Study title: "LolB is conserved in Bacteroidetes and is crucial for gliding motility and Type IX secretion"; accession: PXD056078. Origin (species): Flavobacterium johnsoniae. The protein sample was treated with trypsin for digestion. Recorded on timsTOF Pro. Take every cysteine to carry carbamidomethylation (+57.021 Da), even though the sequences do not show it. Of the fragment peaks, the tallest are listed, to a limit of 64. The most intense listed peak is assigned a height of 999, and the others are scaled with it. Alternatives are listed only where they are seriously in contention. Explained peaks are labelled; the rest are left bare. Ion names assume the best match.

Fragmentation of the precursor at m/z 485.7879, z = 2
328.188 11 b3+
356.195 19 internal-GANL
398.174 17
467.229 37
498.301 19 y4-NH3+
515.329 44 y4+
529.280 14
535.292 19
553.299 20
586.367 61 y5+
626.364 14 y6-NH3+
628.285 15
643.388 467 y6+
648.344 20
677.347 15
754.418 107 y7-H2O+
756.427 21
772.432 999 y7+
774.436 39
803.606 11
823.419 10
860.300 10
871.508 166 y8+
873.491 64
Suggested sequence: VVEGANLIR
Confidence: 99%
Modified residues: none | Calculated monoisotopic mass: 969.5607 Da | Bonds covered: 5 of 8 | Observed mass: 969.561 Da | Order taken from the database: N6-R9